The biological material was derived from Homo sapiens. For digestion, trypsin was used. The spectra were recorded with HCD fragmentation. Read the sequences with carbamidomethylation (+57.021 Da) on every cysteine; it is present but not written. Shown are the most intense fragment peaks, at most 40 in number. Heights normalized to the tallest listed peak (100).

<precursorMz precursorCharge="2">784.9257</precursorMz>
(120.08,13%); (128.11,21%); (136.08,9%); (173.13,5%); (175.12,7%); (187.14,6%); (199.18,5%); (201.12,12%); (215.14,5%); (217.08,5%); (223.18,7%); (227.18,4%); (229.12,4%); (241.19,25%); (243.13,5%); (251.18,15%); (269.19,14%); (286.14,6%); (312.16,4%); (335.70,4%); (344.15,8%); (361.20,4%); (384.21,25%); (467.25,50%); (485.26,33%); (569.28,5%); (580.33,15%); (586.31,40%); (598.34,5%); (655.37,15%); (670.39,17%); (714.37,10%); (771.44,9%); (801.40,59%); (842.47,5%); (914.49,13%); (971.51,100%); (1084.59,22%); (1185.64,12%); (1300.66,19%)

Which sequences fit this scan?
(ac)-LLDTIGISQPQWR
P(correct): 99%

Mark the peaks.
y1 175.12, y2 361.20, y4 586.31, y5 714.37, y6 801.40, y7 914.49, y8 971.51, y9 1084.59, y10 1185.64, y11 1300.66, b2 269.19, b3 384.21, b4 485.26, b5 598.34, b6 655.37, y4-NH3 569.28, b2-H2O 251.18, b4-H2O 467.25, b5-H2O 580.33, a1 128.11, a2 241.19, IS-CO internal 173.13, TI-CO internal 187.14, IS internal 201.12, TI internal 215.14, DT internal 217.08, LD internal 229.12